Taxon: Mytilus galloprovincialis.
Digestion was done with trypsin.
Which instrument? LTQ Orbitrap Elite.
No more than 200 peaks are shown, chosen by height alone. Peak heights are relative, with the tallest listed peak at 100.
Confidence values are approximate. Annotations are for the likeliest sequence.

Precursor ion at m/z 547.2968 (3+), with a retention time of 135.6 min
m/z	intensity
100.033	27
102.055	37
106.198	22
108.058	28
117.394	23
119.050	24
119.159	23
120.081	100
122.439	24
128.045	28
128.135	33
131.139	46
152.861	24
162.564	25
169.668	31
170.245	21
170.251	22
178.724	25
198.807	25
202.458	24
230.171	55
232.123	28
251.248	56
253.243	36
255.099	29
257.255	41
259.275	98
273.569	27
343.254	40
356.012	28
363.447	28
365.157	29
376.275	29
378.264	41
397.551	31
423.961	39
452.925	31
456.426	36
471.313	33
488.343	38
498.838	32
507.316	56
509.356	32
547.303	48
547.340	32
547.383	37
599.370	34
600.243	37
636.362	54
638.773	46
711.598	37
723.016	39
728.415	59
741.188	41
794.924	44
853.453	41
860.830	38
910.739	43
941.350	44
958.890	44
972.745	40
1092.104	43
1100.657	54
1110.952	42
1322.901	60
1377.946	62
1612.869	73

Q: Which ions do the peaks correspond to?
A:
| m/z | ion |
|---|---|
| 376.275 | y1+ |
| 507.316 | y2+ |
| 636.362 | y3+ |
| 343.254 | b1+ |
| 471.313 | b2+ |
| 599.370 | b3+ |
| 728.415 | b4+ |
| 102.055 | imm. E |
| 120.081 | imm. F |
| 230.171 | intact tag |
| 128.135 | reporter ion |
| 131.139 | reporter ion |

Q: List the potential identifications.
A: [+229.1629]-LQQEFEEMK[+229.1629] (99%)

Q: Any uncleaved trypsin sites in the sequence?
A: The peptide contains none.

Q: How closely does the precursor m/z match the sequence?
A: The m/z should be 547.2970 in theory, so the error is -0.4 ppm.

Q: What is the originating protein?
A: ODAD1 central coiled coil region domain-containing protein (MGAL_10B011298, A0A8B6CX54), residues 357 to 365; it is shared, with other genes numbering 1.